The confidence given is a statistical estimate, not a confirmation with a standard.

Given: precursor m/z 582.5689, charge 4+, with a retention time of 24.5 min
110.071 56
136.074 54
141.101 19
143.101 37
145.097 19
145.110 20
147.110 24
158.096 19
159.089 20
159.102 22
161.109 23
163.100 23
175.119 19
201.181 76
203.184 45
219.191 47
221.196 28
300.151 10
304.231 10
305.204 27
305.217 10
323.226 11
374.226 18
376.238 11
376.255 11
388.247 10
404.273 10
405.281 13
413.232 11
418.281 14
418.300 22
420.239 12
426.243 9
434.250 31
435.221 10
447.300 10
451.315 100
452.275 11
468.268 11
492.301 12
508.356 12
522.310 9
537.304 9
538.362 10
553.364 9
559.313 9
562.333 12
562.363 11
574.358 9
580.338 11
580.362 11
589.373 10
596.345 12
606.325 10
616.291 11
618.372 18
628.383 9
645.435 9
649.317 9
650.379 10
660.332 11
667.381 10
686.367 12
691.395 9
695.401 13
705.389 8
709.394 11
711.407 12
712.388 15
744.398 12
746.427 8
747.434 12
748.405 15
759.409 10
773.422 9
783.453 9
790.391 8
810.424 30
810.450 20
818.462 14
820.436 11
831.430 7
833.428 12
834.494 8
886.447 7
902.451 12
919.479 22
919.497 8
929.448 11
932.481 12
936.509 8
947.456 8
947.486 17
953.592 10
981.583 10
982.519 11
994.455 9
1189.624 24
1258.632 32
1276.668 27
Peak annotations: 451.315 y1, 580.362 y2, 711.407 y3, 418.300 b1, 695.401 b3, 810.424 b4, 947.486 b5, 1189.624 b7, 1276.668 b8, 759.409 b10(2+), 1258.632 b8-H2O, 686.367 b9-H2O(2+), 553.364 a2, 919.497 a5, 110.071 imm H, 136.074 imm Y
Top hit: [iTRAQ8plex]-LYNDHLESLQVMEK[iTRAQ8plex]
Chance of being right: 99%
Modifications: an iTRAQ 8-plex tag on the N-terminus and an iTRAQ 8-plex tag on K14
Formula: C89[13C]14H167N25[15N]2O31S
Monoisotopic mass: 2326.2452 Da
Precursor mass error: +0.5 ppm
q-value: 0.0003
Precursor neutral mass: 2326.246 Da

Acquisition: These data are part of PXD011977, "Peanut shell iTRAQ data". Organism of origin: Arachis hypogaea. The sample: run type: fraction series; material: shell; extract: high-pH reversed-phase peptide fraction; itraq channels: mixed treatment conditions. Cleaved with trypsin. Acquired on TripleTOF 5600.